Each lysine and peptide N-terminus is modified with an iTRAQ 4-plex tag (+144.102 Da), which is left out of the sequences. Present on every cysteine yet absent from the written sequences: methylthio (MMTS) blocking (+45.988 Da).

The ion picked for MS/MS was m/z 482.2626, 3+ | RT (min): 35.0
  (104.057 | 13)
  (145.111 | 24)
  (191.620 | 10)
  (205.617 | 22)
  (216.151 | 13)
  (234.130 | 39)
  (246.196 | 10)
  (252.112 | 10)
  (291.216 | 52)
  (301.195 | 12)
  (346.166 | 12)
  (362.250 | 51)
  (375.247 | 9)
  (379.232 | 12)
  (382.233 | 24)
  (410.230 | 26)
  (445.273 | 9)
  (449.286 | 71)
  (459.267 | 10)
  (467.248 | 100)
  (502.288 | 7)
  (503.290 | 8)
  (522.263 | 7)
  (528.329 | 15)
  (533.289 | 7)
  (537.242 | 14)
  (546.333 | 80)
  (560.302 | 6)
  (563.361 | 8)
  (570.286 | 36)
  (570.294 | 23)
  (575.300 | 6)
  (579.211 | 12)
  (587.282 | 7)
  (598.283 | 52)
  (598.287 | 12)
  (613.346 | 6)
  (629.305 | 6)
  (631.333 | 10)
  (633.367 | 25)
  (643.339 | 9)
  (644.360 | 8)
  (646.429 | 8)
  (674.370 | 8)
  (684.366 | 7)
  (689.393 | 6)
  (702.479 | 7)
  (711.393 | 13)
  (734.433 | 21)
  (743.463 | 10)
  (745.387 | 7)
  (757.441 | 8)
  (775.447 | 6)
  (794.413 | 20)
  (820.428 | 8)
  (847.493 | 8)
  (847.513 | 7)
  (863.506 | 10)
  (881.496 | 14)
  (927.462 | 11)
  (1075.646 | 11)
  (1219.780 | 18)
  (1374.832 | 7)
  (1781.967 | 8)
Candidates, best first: {"AGHGMITSPSAK": "99%"}
Modifications: only the fixed ones | Precursor error: -6.1 ppm | Share of listed intensity explained: 51% | Bond coverage: 8 of 11
Fragment ions:
  (104.057 | 13) (unassigned)
  (145.111 | 24) (unassigned)
  (191.620 | 10) (unassigned)
  (205.617 | 22) (b3²⁺)
  (216.151 | 13) (unassigned)
  (234.130 | 39) (b4²⁺)
  (246.196 | 10) (unassigned)
  (252.112 | 10) (unassigned)
  (291.216 | 52) (y1)
  (301.195 | 12) (unassigned)
  (346.166 | 12) (unassigned)
  (362.250 | 51) (y2)
  (375.247 | 9) (unassigned)
  (379.232 | 12) (unassigned)
  (382.233 | 24) (a3)
  (410.230 | 26) (b3)
  (445.273 | 9) (unassigned)
  (449.286 | 71) (y3)
  (459.267 | 10) (unassigned)
  (467.248 | 100) (b4)
  (502.288 | 7) (unassigned)
  (503.290 | 8) (unassigned)
  (522.263 | 7) (unassigned)
  (528.329 | 15) (y4-H2O)
  (533.289 | 7) (unassigned)
  (537.242 | 14) (unassigned)
  (546.333 | 80) (y4)
  (560.302 | 6) (unassigned)
  (563.361 | 8) (unassigned)
  (570.286 | 36) (unassigned)
  (570.294 | 23) (a5)
  (575.300 | 6) (unassigned)
  (579.211 | 12) (unassigned)
  (587.282 | 7) (unassigned)
  (598.283 | 52) (unassigned)
  (598.287 | 12) (b5)
  (613.346 | 6) (unassigned)
  (629.305 | 6) (unassigned)
  (631.333 | 10) (unassigned)
  (633.367 | 25) (y5)
  (643.339 | 9) (unassigned)
  (644.360 | 8) (unassigned)
  (646.429 | 8) (unassigned)
  (674.370 | 8) (unassigned)
  (684.366 | 7) (unassigned)
  (689.393 | 6) (unassigned)
  (702.479 | 7) (unassigned)
  (711.393 | 13) (unassigned)
  (734.433 | 21) (unassigned)
  (743.463 | 10) (unassigned)
  (745.387 | 7) (unassigned)
  (757.441 | 8) (unassigned)
  (775.447 | 6) (unassigned)
  (794.413 | 20) (b7-H2O)
  (820.428 | 8) (unassigned)
  (847.493 | 8) (y7)
  (847.513 | 7) (unassigned)
  (863.506 | 10) (unassigned)
  (881.496 | 14) (unassigned)
  (927.462 | 11) (unassigned)
  (1075.646 | 11) (unassigned)
  (1219.780 | 18) (unassigned)
  (1374.832 | 7) (unassigned)
  (1781.967 | 8) (unassigned)

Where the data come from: The biological source of the sample is Acidithiobacillus ferrooxidans ATCC 53993. Sample details: strain: ATCC 53993; material: cells; itraq mix: control (114), adapted to 100 mM CdSO4 (115), 60 min shock in 75 mM CdSO4 (116). Proteins were cut into peptides with trypsin. Mass spectrometer: TripleTOF 5600.